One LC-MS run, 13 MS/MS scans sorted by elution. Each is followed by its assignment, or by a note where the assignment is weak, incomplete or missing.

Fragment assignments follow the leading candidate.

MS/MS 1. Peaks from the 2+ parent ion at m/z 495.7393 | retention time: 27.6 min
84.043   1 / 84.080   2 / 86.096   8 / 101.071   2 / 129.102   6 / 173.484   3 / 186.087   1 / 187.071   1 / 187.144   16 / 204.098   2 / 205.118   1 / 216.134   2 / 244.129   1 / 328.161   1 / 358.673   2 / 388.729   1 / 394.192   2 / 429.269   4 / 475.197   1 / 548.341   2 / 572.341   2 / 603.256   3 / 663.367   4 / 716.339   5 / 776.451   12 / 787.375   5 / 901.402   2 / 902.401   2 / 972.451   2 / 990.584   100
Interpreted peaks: y2 +NA at 204.10; b3 +AQQ at 328.16; b4 +M(+15.99) at 475.20; b5 +Q at 603.26; b6 +L at 716.34; b7 +A at 787.38; y2-H2O at 186.09; y2-NH3 at 187.07; y8-NH3 at 902.40; imm Q-NH3 at 84.04; imm L/I at 86.10; imm Q at 101.07
Proposed peptide: AQQM(+15.99)QLANA
ID confidence: confident, 99%
Other contenders: none found
Bonds covered: 5 of 8

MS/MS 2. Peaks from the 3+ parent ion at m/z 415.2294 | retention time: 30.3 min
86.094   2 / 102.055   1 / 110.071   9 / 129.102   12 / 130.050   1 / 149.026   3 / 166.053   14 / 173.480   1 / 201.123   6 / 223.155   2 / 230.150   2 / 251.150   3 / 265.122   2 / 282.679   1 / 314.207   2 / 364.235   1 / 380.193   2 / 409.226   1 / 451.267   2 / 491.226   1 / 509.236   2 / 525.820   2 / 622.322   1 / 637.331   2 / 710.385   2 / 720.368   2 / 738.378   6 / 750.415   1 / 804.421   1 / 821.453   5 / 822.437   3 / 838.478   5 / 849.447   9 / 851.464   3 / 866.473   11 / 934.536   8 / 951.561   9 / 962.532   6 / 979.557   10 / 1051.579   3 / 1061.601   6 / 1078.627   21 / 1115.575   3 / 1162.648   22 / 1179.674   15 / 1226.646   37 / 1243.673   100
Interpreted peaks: y1 +M(+15.99) at 166.05; y2 +V at 265.12; y9 at 1115.58; b2 +KT at 230.15; b7 at 866.47; b8 +L at 979.56; b9 +V at 1078.63; y2-CH4SO at 201.12; y3-CH4SO at 314.21; y4-CH4SO at 451.27; y7-CH4SO at 822.44; y9-CH4SO at 1051.58; b7-NH3 at 849.45; b8-NH3 at 962.53; b9-NH3 at 1061.60; a7 at 838.48; a8 at 951.56; parent-H2O+++ at 409.23; parent at 1243.67; int LHL at 364.24; int ELH at 380.19; int EELH at 509.24; imm E at 102.06; imm H at 110.07
Proposed peptide: KTKEELHLVM(+15.99)
ID confidence: confident, 99%
Other contenders: none found
Bonds covered: 5 of 9

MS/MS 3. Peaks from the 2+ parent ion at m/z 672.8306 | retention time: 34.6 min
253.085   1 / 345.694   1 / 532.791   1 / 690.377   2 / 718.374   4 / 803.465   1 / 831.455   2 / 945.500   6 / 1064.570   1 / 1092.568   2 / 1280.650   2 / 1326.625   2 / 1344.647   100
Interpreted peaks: y2 +SM(+15.99) at 253.09; b6 at 718.37; b7 +L at 831.46; b8 +N at 945.50; b9 +F at 1092.57; a6 at 690.38; a7 at 803.47; a9 at 1064.57; parent at 1344.65
Proposed peptide: SLHRSHLNFSM(+15.99)
ID confidence: probable, 90%
Other contenders: none found
Bonds covered: 4 of 10

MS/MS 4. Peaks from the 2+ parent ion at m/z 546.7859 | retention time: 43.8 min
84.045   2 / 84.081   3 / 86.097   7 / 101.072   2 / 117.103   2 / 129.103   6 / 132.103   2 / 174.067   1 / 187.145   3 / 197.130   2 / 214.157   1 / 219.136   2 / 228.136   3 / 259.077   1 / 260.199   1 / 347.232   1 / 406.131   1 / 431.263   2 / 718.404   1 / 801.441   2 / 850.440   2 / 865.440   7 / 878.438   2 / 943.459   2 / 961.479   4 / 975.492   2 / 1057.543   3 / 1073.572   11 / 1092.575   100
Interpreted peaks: y1 +L at 132.10; y2 +K at 260.20; y3 +S at 347.23; y6 +EEL at 718.40; y7 +M(+15.99) at 865.44; b2 +VQ at 228.14; b8 at 961.48; y7-CH4SO at 801.44; y8-H2O at 975.49; b8-H2O at 943.46; parent at 1092.58; imm E-H2O at 84.05; imm K-NH3 at 84.08; imm L/I at 86.10; imm Q at 101.07
Proposed peptide: VQM(+15.99)EELSKL
ID confidence: confident, 99%
Other contenders: none found
Bonds covered: 5 of 8

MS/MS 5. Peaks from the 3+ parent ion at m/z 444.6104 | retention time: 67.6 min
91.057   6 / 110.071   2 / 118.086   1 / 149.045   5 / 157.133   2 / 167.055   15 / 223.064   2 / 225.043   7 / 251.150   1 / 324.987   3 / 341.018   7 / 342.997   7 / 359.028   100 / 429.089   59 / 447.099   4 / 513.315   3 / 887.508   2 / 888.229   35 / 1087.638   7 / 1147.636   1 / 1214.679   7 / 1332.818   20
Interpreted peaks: b4 at 513.32; b9 at 1087.64; imm H at 110.07
Proposed peptide: RLKDPNIIHLL
ID confidence: possible, 60%
Other contenders: none found

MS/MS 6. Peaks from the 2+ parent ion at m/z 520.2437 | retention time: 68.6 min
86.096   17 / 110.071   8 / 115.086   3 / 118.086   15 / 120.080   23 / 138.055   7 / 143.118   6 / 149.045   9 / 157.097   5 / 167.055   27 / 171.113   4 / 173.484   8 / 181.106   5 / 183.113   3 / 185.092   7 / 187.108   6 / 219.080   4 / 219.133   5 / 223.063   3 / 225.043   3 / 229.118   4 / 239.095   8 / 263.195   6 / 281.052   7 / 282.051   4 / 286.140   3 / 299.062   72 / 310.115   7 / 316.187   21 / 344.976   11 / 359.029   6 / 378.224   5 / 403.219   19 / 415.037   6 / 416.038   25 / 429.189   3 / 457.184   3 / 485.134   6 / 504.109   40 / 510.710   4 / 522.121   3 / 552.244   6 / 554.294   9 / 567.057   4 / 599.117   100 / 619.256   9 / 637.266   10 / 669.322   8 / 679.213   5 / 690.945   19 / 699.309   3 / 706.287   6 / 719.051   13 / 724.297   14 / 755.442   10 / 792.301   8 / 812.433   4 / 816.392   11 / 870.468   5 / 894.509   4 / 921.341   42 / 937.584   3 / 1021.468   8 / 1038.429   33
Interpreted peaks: y2 +SL at 219.13; y3 +P at 316.19; y4 +S at 403.22; b2 +AM(+15.99) at 219.08; b6 at 637.27; b7 +S at 724.30; b6-H2O at 619.26; b7-H2O at 706.29; imm L/I at 86.10; imm F at 120.08
Proposed peptide: AM(+15.99)SPSFSPSL
ID confidence: probable, 90%
Other contenders: none found
Bonds covered: 4 of 9

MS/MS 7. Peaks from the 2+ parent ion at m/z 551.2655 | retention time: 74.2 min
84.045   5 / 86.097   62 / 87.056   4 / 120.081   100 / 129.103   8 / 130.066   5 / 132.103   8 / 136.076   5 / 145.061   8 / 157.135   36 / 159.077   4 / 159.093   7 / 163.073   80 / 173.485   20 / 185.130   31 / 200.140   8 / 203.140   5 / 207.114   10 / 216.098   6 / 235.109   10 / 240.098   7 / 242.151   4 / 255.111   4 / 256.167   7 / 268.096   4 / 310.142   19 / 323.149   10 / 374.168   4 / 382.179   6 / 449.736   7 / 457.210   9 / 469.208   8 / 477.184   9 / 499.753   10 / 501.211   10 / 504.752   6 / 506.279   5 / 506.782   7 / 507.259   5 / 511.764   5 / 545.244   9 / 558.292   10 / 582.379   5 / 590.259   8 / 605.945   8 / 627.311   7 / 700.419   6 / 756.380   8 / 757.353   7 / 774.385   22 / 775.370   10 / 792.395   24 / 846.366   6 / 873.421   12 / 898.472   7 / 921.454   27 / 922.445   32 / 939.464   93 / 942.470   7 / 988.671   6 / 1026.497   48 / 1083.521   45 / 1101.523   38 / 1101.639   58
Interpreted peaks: y2 +SG at 163.07; y3 +F at 310.14; y4 +F at 457.21; y8 at 846.37; b2 +AL at 185.13; b3 +A at 256.17; b6 +SNT at 558.29; b8 +SF at 792.40; b9 +F at 939.46; b10 +S at 1026.50; y2-H2O at 145.06; b7-H2O at 627.31; b8-H2O at 774.39; b8-NH3 at 775.37; b9-H2O at 921.45; b9-NH3 at 922.45; a2 at 157.14; parent at 1101.52; int AS at 159.08; int SF-CO at 207.11; int NT at 216.10; int SF at 235.11; int ASNT at 374.17; int SFF at 382.18; int SFFS at 469.21; imm L/I at 86.10; imm N at 87.06; imm F at 120.08
Proposed peptide: ALASNTSFFSG
ID confidence: confident, 99%
Other contenders: none found
Bonds covered: 7 of 10

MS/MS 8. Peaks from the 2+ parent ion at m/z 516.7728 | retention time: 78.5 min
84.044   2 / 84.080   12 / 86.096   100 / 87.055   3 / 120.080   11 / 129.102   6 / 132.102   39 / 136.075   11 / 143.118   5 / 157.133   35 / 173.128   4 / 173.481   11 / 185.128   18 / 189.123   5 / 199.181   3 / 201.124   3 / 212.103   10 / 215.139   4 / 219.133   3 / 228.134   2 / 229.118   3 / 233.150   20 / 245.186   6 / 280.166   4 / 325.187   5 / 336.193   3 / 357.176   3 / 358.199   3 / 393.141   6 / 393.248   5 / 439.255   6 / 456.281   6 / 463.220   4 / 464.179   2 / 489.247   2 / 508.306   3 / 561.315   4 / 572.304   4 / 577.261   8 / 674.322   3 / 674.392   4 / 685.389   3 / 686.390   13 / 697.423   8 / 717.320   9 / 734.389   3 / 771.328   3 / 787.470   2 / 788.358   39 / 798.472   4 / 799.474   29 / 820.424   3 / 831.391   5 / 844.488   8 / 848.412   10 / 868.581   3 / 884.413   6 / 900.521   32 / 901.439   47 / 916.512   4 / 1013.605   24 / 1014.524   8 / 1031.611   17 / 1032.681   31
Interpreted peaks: y1 +I at 132.10; y2 +L at 245.19; y4 +PN at 456.28; y7 +YDN at 848.41; b2 +AI at 185.13; b4 +YD at 463.22; b5 +N at 577.26; b7 +PN at 788.36; b8 +L at 901.44; y4-NH3 at 439.26; y7-NH3 at 831.39; b7-NH3 at 771.33; b8-NH3 at 884.41; a2 at 157.13; int NP at 212.10; int NL at 228.13; int PNL at 325.19; int YDN at 393.14; imm L/I at 86.10; imm N at 87.06; imm Y at 136.08
Proposed peptide: AIYDNPNLI
ID confidence: confident, 99%
Other contenders: none found
Bonds covered: 5 of 8

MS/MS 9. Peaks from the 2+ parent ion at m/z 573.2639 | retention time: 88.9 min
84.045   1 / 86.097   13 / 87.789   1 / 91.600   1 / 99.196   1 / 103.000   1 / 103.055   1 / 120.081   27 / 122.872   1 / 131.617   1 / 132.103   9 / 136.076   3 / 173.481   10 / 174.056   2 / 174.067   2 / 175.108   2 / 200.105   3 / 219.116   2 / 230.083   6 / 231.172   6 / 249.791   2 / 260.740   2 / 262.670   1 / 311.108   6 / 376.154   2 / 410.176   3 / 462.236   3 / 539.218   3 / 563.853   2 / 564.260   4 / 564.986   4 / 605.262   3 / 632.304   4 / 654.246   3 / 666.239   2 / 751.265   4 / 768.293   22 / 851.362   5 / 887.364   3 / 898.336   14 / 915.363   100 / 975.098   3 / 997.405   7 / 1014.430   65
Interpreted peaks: y1 +L at 132.10; y2 +V at 231.17; b2 +YM(+15.99) at 311.11; b3 +V at 410.18; b4 +E at 539.22; b5 +D at 654.25; b6 +N at 768.29; b7 +F at 915.36; b8 +V at 1014.43; b6-NH3 at 751.27; b7-CH4SO at 851.36; b7-NH3 at 898.34; b8-NH3 at 997.41; a7 at 887.36; parent-H2O++ at 564.26; int M(+15.99)VE at 376.15; imm E-H2O at 84.05; imm L/I at 86.10; imm F at 120.08; imm Y at 136.08
Proposed peptide: YM(+15.99)VEDNFVL
ID confidence: confident, 99%
Other contenders: none found
Bonds covered: 7 of 8

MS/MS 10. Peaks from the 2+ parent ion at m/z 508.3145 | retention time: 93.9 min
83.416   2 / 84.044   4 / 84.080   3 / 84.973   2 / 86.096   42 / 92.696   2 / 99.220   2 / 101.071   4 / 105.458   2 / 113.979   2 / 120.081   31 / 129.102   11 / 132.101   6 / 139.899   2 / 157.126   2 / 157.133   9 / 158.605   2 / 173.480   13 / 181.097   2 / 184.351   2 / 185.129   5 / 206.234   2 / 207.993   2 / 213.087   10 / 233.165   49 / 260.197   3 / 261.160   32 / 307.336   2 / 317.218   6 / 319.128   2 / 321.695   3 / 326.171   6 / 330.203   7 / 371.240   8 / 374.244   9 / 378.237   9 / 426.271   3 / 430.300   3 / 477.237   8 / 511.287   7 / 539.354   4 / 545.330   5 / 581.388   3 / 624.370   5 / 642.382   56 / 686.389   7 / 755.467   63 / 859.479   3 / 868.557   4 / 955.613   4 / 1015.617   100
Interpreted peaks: y1 +L at 132.10; y2 +K at 260.20; y3 +G at 317.22; y4 +L at 430.30; y5 +D at 545.33; y6 +P at 642.38; y6++ at 321.70; y7 +L at 755.47; y7++ at 378.24; y8 +I at 868.56; b2 +FI at 261.16; b3 +L at 374.24; y6-H2O at 624.37; a2 at 233.17; parent at 1015.62; int PD at 213.09; int LPD at 326.17; int PDLGK at 511.29; imm K-NH3 at 84.08; imm L/I at 86.10; imm F at 120.08
Proposed peptide: FILPDLGKL
ID confidence: confident, 99%
Other contenders: none found
Bonds covered: 8 of 8

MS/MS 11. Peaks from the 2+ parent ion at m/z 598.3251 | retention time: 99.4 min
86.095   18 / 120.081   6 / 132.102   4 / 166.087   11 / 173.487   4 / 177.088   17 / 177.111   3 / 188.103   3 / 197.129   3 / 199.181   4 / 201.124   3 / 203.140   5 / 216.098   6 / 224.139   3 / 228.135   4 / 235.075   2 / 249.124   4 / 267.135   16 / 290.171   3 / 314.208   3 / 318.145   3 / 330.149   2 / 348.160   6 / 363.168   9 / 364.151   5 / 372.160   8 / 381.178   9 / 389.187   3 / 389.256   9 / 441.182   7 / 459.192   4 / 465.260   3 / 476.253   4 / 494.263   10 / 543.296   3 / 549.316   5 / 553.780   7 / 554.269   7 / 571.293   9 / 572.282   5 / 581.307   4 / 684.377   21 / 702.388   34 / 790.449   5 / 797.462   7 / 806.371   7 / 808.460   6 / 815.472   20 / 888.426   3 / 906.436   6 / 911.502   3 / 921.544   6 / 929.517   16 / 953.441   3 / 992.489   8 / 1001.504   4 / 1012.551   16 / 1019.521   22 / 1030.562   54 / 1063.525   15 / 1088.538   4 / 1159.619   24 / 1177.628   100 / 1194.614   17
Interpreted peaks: y1 +F at 166.09; y2 +T at 267.14; y3 +N at 381.18; y4 +I at 494.26; b3 +QLM(+15.99) at 389.19; b6 +SLI at 702.39; b7 +I at 815.47; b8 +N at 929.52; b9 +T at 1030.56; y2-H2O at 249.12; y3-H2O at 363.17; y3-NH3 at 364.15; y4-H2O at 476.25; b2-H2O at 224.14; b3-NH3 at 372.16; b4-NH3 at 459.19; b5-H2O at 571.29; b5-NH3 at 572.28; b6-H2O at 684.38; b7-H2O at 797.46; b8-H2O at 911.50; b9-H2O at 1012.55; int NT-CO at 188.10; int SL at 201.12; int NT at 216.10; int IN at 228.14; int M(+15.99)S at 235.08; int SLI at 314.21; int LM(+15.99)S-H2O at 330.15; int LM(+15.99)S at 348.16; imm L/I at 86.10; imm F at 120.08
Proposed peptide: QLM(+15.99)SLIINTF
ID confidence: confident, 99%
Other contenders: none found
Bonds covered: 5 of 9

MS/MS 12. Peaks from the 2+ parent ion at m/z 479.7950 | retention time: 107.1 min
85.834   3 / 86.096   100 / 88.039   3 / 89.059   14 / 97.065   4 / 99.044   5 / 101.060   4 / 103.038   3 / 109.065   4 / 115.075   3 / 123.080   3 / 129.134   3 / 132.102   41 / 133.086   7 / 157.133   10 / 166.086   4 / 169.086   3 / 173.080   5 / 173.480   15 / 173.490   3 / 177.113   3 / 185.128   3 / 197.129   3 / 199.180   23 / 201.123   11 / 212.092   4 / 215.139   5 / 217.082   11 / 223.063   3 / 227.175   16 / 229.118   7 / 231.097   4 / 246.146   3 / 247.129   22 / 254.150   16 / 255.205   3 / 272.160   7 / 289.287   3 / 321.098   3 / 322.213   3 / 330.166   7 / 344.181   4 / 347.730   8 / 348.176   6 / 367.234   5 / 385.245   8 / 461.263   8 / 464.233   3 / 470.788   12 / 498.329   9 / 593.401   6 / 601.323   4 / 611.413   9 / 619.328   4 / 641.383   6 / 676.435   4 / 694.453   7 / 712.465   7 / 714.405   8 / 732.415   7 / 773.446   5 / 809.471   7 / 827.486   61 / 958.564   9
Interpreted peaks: y1 +L at 132.10; y2 +D at 247.13; y3 +T at 348.18; y4 +L at 461.26; y6 +GT at 619.33; y7 +L at 732.42; b2 +LL at 227.18; b5 +LGT at 498.33; b6 +L at 611.41; b7 +T at 712.47; b8 +D at 827.49; y2-H2O at 229.12; y3-H2O at 330.17; y6-H2O at 601.32; y7-H2O at 714.41; b6-H2O at 593.40; b7-H2O at 694.45; b8-H2O at 809.47; a2 at 199.18; parent-H2O++ at 470.79; int TL-H2O at 197.13; int TL at 215.14; int TD at 217.08; int LGT-H2O at 254.15; int LGT at 272.16; int LLGT at 385.25; imm L/I at 86.10; imm D at 88.04
Proposed peptide: LLLGTLTDL
ID confidence: confident, 99%
Other contenders: none found
Bonds covered: 6 of 8

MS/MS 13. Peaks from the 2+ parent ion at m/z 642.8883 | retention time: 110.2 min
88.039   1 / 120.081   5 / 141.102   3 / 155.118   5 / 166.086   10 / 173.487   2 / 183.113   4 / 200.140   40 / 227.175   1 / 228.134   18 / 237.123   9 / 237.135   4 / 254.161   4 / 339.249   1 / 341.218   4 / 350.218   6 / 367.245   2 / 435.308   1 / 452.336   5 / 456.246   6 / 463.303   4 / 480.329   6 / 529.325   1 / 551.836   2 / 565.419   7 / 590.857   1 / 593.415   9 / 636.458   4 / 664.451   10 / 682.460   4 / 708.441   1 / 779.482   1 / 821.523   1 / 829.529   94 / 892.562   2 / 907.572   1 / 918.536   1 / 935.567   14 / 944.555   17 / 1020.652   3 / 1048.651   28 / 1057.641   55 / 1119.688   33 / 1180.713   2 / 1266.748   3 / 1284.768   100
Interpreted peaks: y1 +F at 166.09; y2 +A at 237.12; y7 at 829.53; y8 +D at 944.56; y9 +L at 1057.64; y9++ at 529.33; b2 +NI at 228.13; b3 +L at 341.22; b4 +D at 456.25; b8 at 935.57; b9 +I at 1048.65; b10 +A at 1119.69; b8-NH3 at 918.54; b10-NH3++ at 551.84; a2 at 200.14; a8 at 907.57; a9 at 1020.65; parent at 1284.77; int IL at 227.18; int PR at 254.16; int PRL at 367.25; int PRLL at 480.33; int PRLLI at 593.42; int PRLLIA at 664.45; imm D at 88.04; imm F at 120.08
Proposed peptide: NILDPRLLIAF
ID confidence: possible, 60%
Other contenders: NILDPRLLLAF, possible, 40%
Mass alone cannot separate the I and L versions.

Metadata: The origin of the sample is Homo sapiens. The study characterises the HLA class I immunopeptidome of an Ewing sarcoma cell line expressing HLA-A*02:01 to find presented epitopes of the tumour-associated antigen LOXHD1. Cells were analysed before and after interferon gamma exposure, and the eluted peptides were fractionated into pools before LC-MS. Conditions of this sample: run type: fraction series; strain: SK-N-MC expressing HLA-A*02:01; material: cells; health: Ewing sarcoma; treatment: untreated; extract: HLA class I peptides (bb7.2 immunoprecipitation); fraction: 1. Undigested sample; no protease applied. Spectrometer: Orbitrap Fusion.